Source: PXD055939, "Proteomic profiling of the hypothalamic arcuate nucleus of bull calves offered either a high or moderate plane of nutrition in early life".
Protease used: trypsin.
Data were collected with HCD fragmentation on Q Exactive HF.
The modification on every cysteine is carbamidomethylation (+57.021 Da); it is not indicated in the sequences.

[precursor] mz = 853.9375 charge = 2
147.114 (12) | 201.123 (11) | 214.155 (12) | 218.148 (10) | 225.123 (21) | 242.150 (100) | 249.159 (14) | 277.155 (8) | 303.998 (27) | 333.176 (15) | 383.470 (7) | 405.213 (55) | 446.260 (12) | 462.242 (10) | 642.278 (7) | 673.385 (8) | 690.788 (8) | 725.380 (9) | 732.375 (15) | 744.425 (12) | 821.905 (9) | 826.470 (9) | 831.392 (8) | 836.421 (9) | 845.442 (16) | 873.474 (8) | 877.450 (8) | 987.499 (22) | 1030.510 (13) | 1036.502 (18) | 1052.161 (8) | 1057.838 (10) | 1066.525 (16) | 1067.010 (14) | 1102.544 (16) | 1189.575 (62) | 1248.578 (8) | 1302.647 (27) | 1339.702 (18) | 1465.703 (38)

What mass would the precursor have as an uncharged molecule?
1705.860 Da = 2 × (m/z − 1.00728).

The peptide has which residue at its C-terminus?
Lysine (K)

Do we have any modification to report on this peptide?
None.

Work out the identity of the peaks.
242.150 b2
1189.575 y11
405.213 b3
1465.703 y13
1302.647 y12
987.499 y9
225.123 b2-NH3
1102.544 y10
333.176 y3
249.159 internal YL-CO
446.260 y4
147.114 y1
214.155 a2
744.425 y7
201.123 y2-NH3
218.148 y2
873.474 y8
673.385 y6
277.155 internal YL

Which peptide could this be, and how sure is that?
1) IQYLSDNEANLLDAK [99%]

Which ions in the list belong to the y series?
y1, y2, y3, y4, y6, y7, y8, y9, y10, y11, y12 and y13.

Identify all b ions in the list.
b2 and b3.

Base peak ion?
m/z 242.150 = b2; the first 2 residues (IQ), charge 1+.